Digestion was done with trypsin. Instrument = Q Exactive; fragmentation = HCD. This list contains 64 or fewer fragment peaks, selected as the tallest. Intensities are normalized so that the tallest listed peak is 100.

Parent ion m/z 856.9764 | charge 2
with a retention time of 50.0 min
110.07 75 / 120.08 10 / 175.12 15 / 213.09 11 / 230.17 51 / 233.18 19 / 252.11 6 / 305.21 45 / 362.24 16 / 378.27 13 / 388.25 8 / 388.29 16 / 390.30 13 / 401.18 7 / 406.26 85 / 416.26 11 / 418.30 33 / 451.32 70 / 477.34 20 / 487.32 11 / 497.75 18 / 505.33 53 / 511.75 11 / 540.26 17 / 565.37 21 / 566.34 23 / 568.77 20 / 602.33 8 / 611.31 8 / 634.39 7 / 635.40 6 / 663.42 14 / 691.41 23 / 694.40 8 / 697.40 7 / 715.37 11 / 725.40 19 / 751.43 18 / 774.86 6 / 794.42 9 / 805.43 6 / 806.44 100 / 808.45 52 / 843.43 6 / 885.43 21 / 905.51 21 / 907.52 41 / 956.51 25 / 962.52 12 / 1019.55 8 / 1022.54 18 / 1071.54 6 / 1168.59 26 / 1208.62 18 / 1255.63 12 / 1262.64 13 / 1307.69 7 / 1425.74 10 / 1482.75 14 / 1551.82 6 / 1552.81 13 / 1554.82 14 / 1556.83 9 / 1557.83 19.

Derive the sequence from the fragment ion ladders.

The precursor sits at m/z 856.9764 with charge 2+, so the neutral mass is 1711.938 Da.

y-ion ladder, read starting at the C-terminus, from H2O plus a proton (19.018):
y1 451.32: +432.30 = K(+304.21)
y2 566.34: +115.02 = D
y3 694.40: +128.06 = Q
y4 751.43: +57.03 = G
y5 808.45: +57.02 = G
y6 907.52: +99.07 = V
y7 1022.54: +115.02 = D
y8 1208.62: +186.08 = W
y9 1307.69: +99.07 = V
From the last y ion to the intact peptide (MH+): 405.26 = T with the terminal +304.21

Reading the b ions from the N-terminus, with a proton (1.007) as the start:
b1 406.26: +405.25 = T with the terminal +304.21
b2 505.33: +99.07 = V
b3 691.41: +186.08 = W
b4 806.44: +115.03 = D
b5 905.51: +99.07 = V
b6 962.52: +57.01 = G
b7 1019.55: +57.03 = G
b9 1262.64: +243.09 = a gap, perhaps D + Q, or E + N, or G + W
MH+ less water exceeds the last b ion by 432.29, corresponding to K(+304.21)

We match the spectrum to [TMTpro]-TVWDVGGQDK[TMTpro], calculated mass 1711.939 Da.

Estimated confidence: 0.99
Ion assignments: 305.21 = whole tag, 378.27 = a1, 401.18 = internal VWD, 406.26 = b1, 451.32 = y1, 477.34 = a2, 487.32 = b2-H2O, 505.33 = b2, 566.34 = y2, 663.42 = a3, 691.41 = b3, 694.40 = y3, 751.43 = y4, 806.44 = b4, 808.45 = y5, 905.51 = b5, 907.52 = y6, 962.52 = b6, 1019.55 = b7, 1022.54 = y7, 1208.62 = y8, 1262.64 = b9, 1307.69 = y9